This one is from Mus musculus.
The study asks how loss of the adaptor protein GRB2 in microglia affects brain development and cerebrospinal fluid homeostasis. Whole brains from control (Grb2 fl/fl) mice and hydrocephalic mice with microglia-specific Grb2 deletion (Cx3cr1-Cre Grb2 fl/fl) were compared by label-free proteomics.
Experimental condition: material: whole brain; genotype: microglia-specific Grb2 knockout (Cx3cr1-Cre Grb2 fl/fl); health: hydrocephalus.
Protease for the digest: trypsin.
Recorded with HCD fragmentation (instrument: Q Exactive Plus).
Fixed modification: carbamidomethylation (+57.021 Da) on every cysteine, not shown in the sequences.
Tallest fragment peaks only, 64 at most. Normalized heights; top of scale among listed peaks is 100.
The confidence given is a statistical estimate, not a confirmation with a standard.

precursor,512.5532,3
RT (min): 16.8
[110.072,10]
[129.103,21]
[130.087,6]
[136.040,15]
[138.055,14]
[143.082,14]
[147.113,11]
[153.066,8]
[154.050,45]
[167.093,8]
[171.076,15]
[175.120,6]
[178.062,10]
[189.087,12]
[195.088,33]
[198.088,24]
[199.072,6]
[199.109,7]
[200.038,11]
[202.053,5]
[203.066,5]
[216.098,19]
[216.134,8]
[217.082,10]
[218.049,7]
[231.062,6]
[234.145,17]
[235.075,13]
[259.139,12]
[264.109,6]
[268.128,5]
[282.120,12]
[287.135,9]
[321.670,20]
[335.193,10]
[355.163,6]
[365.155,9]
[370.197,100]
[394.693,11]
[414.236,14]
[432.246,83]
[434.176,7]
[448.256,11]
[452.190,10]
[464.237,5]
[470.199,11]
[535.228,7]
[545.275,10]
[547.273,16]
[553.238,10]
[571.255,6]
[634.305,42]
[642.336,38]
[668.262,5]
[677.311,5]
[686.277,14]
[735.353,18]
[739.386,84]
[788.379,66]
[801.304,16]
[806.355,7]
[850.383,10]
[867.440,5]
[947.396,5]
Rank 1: GHSTSTDDTSDPTSK
Confidence: very high, 99%
Modified residues: none | Molecular formula: C59H94N18O30 | Explained intensity: 38% | Source protein: Carboxypeptidase D (Cpd, O89001) | Protein's organism: Mus musculus | Residues the ladder does not order: G1-H2, T4-S5, T6-D7
Peak assignments:
imm. H: 110.072
y1-H2O: 129.103
y1-NH3: 130.087
y1: 147.113
a2: 167.093
b2: 195.088
y2-H2O: 216.134
y2: 234.145
b3-H2O: 264.109
b3: 282.120
y3: 335.193
b4-H2O: 365.155
y4-H2O: 414.236
y4: 432.246
b5-H2O: 452.190
b5: 470.199
y5: 547.273
b6-H2O: 553.238
y6: 634.305
b7-H2O: 668.262
b7: 686.277
y7: 735.353
b8: 801.304
y8: 850.383
y9-H2O: 947.396
Likely also present: ASGAPPGGQQR/2 at m/z 513.26, with y1 175.120, b3 216.098, b4 287.135, y6 642.336, y7 739.386, y9 867.440